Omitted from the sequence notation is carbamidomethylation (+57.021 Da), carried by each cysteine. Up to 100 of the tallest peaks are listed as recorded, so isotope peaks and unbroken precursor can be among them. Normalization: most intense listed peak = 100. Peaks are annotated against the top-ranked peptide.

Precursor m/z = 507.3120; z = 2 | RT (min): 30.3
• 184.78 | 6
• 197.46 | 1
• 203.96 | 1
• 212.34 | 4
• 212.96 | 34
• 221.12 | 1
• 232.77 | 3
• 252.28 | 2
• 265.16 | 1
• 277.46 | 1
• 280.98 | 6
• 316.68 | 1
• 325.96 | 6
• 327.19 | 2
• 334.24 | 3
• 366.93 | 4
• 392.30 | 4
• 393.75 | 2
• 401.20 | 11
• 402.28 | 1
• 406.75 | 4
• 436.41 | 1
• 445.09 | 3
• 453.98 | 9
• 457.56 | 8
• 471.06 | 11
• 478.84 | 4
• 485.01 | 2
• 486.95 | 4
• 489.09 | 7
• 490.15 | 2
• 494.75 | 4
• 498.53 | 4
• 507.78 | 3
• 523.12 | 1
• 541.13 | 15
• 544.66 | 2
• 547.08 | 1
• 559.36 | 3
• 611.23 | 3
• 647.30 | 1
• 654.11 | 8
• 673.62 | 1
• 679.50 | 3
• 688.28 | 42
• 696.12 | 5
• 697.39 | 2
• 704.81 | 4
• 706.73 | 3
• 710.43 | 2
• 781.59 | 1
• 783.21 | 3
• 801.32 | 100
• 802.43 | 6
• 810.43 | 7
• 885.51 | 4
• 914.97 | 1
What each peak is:
- y4+, 453.98
- y5+, 541.13
- y6+, 688.28
- y7+, 801.32
- y7++, 401.20
- y8++, 457.56
- b2+, 212.96
- b3+, 325.96
- b6+, 697.39
- b7+, 810.43
- y7-H2O+, 783.21
- y7+ M+1, 802.43
Possible identities:
1. VILFSHLGK	99%
Mods: none; Formula: C49H80N12O11; Precursor error: +2.5 ppm; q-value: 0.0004; Protein match: Phosphoglycerate kinase (pgk, A0A2T5IN96); Position in protein: 54-62; Protein's organism: Trichococcus patagoniensis; Measured neutral mass: 1012.609 Da

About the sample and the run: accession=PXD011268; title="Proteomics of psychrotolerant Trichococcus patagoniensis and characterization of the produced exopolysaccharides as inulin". The sample is from Trichococcus patagoniensis. Recorded for this sample: strain: DSM 18806T; material: cells; treatment: growth at 30 °C; extract: French press lysate, in-gel tryptic digest; fraction: gel slice b. The peptides come from proteins digested with trypsin. The peptide ions were fragmented by CID; the mass spectrometer was LTQ Orbitrap. Fragment m/z values are accurate only to about 0.5.